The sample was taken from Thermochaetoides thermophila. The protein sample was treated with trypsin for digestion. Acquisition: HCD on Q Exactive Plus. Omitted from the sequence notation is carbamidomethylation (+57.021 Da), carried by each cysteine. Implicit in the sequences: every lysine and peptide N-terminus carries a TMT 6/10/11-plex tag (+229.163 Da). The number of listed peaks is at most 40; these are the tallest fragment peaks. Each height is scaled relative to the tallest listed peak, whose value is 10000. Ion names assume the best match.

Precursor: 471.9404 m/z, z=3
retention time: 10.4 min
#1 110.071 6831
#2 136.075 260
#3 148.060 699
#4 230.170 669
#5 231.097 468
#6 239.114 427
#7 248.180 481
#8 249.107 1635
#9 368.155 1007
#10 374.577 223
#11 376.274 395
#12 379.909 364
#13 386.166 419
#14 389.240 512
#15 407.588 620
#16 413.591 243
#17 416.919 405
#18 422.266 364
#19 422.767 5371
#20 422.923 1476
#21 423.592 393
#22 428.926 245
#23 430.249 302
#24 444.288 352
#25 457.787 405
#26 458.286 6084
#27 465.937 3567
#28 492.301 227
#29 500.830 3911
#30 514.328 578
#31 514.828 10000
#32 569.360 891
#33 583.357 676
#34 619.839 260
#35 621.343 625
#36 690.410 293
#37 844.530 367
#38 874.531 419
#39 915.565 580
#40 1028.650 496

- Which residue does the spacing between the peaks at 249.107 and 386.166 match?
  The interval measures 137.059 and matches histidine (H), residue mass 137.059.

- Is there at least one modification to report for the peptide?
  No, there is none to report.

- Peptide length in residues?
  The peptide is 9 residues long.

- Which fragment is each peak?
  110.07 immonium H | 148.06 y1 | 230.17 intact tag | 231.10 y2-H2O | 239.11 internal HT | 249.11 y2 | 368.16 y3-H2O | 386.17 y3 | 422.77 b4^2 | 458.29 b5^2 | 465.94 prec-H2O^3 | 514.83 b6^2 | 583.36 b7^2 | 844.53 b4 | 915.57 b5 | 1028.65 b6

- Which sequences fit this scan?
  AKADALHTE [near certain]

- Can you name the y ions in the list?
  y1, y2 and y3.

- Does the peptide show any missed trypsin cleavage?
  Missed cleavages: 1; C-terminal to K2.

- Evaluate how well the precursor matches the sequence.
  A theoretical m/z of 471.9416 puts the error at -2.5 ppm.